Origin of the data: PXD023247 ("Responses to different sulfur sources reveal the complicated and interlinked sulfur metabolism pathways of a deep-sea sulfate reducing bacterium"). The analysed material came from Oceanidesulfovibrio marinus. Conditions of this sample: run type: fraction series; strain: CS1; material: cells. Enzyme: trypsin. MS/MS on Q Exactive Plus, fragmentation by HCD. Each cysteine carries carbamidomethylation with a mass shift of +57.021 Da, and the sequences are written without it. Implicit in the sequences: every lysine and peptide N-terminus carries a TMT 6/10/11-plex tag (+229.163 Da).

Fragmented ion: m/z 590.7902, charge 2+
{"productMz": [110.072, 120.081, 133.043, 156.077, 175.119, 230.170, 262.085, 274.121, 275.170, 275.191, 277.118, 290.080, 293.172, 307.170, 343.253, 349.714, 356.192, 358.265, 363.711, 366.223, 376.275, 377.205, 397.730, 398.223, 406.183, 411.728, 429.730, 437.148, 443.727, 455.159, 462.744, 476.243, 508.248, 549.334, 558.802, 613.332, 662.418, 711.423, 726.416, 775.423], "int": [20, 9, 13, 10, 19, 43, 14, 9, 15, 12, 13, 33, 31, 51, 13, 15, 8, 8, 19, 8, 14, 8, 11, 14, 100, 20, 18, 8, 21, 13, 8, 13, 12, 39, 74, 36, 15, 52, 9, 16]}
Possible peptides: {"M(ox)VHICEF": 0.99}
Formula: C49[13C]4H82N11[15N]O14S2
Mass error: +3.3 ppm
Bond coverage: 5 of 6
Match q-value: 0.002
Source protein: (Fe-S)-binding protein (DQK91_17340, A0A6P1ZEM3)
Location: 367-373
Observed mass: 1179.566 Da
Matched peaks:
110.072 immonium H
120.081 immonium F
133.043 immonium C(cam)
230.170 cleaved tag
277.118 y2-H2O
363.711 b4++
377.205 b1
437.148 y3-H2O
443.727 b5++
455.159 y3
508.248 b6++
549.334 b3-CH4SO
613.332 b3
662.418 b4-CH4SO
726.416 b4